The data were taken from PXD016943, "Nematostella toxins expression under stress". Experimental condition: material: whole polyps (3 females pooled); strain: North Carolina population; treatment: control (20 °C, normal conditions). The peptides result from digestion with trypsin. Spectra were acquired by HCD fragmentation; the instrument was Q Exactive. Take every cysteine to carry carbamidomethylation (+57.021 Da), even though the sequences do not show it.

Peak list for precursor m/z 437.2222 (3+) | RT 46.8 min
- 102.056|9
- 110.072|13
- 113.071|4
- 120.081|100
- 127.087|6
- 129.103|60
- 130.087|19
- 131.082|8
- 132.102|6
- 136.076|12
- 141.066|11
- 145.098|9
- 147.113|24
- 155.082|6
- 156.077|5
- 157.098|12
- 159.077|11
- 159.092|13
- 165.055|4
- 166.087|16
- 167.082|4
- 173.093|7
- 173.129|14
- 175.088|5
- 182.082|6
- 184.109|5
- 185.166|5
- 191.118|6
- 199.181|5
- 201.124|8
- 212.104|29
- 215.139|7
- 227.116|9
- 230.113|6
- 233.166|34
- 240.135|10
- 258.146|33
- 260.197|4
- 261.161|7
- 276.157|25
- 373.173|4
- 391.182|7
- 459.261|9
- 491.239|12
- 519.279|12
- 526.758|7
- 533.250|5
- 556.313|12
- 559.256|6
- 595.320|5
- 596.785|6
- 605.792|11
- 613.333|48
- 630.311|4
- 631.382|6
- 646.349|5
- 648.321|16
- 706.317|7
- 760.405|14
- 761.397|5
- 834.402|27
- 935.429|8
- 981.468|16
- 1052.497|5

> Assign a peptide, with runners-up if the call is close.
VGTAFWEKDEK (prob. 0.99)

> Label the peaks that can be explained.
{"102.056": "immonium E", "120.081": "immonium F", "129.103": "a2", "130.087": "y1-NH3", "131.082": "internal GT-CO", "141.066": "internal GT-H2O", "145.098": "internal TA-CO", "147.113": "y1", "155.082": "internal TA-H2O", "157.098": "b2", "159.077": "internal GT", "159.092": "immonium W", "173.093": "internal TA", "212.104": "internal GTA-H2O", "230.113": "internal GTA", "240.135": "b3-H2O", "258.146": "b3", "276.157": "y2", "373.173": "y3-H2O", "391.182": "y3", "491.239": "y7 2+", "519.279": "y4", "526.758": "y8 2+", "559.256": "internal WEKD", "596.785": "y10-H2O 2+", "605.792": "y10 2+", "630.311": "y5-H2O", "648.321": "y5", "834.402": "y6", "981.468": "y7"}

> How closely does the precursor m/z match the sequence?
Using the theoretical m/z of 437.2189, one obtains an error of +7.4 ppm.

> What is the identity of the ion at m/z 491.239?
m/z 491.239 is assigned as y7 2+, that is, the last 7 residues (FWEKDEK), charge 2+.